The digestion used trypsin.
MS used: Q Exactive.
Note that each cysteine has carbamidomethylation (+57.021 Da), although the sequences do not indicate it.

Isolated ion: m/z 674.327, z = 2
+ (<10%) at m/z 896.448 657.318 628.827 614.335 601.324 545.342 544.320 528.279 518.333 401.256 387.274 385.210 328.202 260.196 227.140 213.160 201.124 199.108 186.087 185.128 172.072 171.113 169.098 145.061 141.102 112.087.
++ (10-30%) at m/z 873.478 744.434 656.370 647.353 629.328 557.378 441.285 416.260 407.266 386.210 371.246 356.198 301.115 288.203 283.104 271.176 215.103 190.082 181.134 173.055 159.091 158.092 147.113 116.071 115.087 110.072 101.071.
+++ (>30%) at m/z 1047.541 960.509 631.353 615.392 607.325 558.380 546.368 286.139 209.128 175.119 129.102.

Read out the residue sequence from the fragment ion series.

At charge 2+, a precursor m/z of 674.327 gives a neutral mass of 1346.639 Da.

y series from the C-terminal end, starting value H2O + H+ (19.018):
y1 175.119: +156.101 = R
y2 288.203: +113.084 = L/I
y ion 416.260: +128.057 = a gap consistent with Q, or A + G
y ion 544.320: +128.060 = Q
y ion 631.353: +87.033 = S
y ion 744.434: +113.081 = L/I
y ion 873.478: +129.044 = E
y ion 960.509: +87.031 = S
y ion 1047.541: +87.032 = S
Gap from the last y ion to MH+: 300.11 = a gap consistent with H + Y, or N + W

b ions, from the N-terminus, starting at a proton (1.007):
b2 173.055: +172.048 = a gap consistent with D + G
b3 301.115: +128.060 = Q

So far the sequence reads <172.048>QSSELSQ<128.057>LR, with masses in place of the unread parts. L = Leu or Ile.

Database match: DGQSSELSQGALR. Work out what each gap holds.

172.048: DG, 172.048 by calculation
128.057: GA, 128.059 by calculation
The peptide's calculated mass is 1346.643 Da.

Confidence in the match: 99%
What each peak is:
immonium Q 101.071
immonium R-17 112.087
a2 145.061
y1-17 158.092
b2 173.055
y1 175.119
y2-17 271.176
b3-18 283.104
y2 288.203
b3 301.115
y4 416.260
y5 544.320
y6 631.353
y7 744.434
y8 873.478
y9 960.509
y10 1047.541